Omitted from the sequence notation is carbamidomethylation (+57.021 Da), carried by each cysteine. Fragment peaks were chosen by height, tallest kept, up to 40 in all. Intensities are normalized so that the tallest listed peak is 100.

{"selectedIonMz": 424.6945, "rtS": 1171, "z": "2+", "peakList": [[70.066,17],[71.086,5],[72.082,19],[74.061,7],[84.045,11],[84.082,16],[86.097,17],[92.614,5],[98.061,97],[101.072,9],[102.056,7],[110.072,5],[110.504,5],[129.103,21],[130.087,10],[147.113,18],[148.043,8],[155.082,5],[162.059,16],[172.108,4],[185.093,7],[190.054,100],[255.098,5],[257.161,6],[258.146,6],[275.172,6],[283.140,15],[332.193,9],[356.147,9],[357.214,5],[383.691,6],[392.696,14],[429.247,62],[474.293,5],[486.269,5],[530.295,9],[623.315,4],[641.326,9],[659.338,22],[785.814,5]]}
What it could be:
1) (ac)-M(ox)ETPGQK	99%
Formula: C34H57N9O14S | Theoretical neutral mass: 847.3746 Da | Error: -0.1 ppm | Explained intensity: 67% | Taxon: Sparus aurata
Peaks accounted for: 190.05 = b1; 429.25 = y4; 659.34 = y6; 129.10 = y1-H2O; 147.11 = y1; 70.07 = Imm-P; 162.06 = a1; 84.08 = Imm-K-NH3; 283.14 = int. PGQ; 392.70 = p-CH4SO^2; 84.05 = Imm-E-H2O; 130.09 = y1-NH3; 530.30 = y5; 332.19 = y3; 641.33 = y6-H2O; 101.07 = Imm-Q; 356.15 = b3-CH4SO; 74.06 = Imm-T; 102.06 = Imm-E; 258.15 = y2-NH3; 275.17 = y2; 257.16 = y2-H2O; 155.08 = int. PG; 255.10 = b2-CH4SO

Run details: Sample organism: Sparus aurata. Experimental condition: material: skin mucus; treatment: hypoxia. The digest was prepared with trypsin. Spectra were acquired on Q Exactive.